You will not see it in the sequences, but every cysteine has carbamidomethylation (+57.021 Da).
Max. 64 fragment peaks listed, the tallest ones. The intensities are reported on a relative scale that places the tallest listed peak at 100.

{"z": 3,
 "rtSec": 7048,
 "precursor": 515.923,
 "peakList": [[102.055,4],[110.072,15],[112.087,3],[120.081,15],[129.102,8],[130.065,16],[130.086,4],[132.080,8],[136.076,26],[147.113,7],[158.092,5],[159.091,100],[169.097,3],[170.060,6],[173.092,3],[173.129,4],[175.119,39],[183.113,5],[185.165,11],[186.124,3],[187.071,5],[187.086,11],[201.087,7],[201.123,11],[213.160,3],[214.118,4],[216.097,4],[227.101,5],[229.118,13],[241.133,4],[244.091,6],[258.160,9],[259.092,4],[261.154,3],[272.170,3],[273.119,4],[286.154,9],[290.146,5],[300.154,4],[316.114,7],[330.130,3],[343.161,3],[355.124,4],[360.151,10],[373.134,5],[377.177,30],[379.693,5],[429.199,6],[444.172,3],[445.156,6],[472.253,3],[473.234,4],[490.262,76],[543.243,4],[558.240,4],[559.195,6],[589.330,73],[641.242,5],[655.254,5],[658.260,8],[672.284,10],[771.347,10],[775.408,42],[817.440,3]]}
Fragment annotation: E immonium = 102.055 | R-NH3 immonium = 112.087 | y1-NH3 = 158.092 | W immonium = 159.091 | internal-AE-CO = 173.092 | y1 = 175.119 | internal-VI-CO = 185.165 | internal-NV-CO = 186.124 | internal-DA = 187.071 | internal-AE = 201.087 | a2 = 201.123 | internal-VI = 213.160 | internal-NV = 214.118 | internal-EN-CO = 216.097 | b2 = 229.118 | internal-EN = 244.091 | internal-VW-CO = 258.160 | internal-EE = 259.092 | y2-NH3 = 273.119 | internal-VW = 286.154 | y2 = 290.146 | b3 = 300.154 | internal-DAE = 316.114 | internal-AEE = 330.130 | internal-ENV = 343.161 | internal-EEN-H2O = 355.124 | y3-NH3 = 360.151 | internal-EEN = 373.134 | y3 = 377.177 | y6-NH3++ = 379.693 | b4 = 429.199 | internal-AEEN = 444.172 | internal-DAEE = 445.156 | y4-H2O = 472.253 | y4-NH3 = 473.234 | y4 = 490.262 | b5 = 558.240 | y5 = 589.330 | b6-NH3 = 655.254 | b6 = 672.284 | b7 = 771.347 | y6 = 775.408
Plausible peptides:
  IDAEENVWVISDR: 99%
PTMs: none
Formula: C67H104N18O24
Calculated monoisotopic mass: 1544.7471 Da

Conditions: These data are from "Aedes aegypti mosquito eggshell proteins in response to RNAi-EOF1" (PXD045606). The sample derives from Aedes aegypti aegypti. Peptides were produced with trypsin as the protease. The peptides were measured on Q Exactive Plus.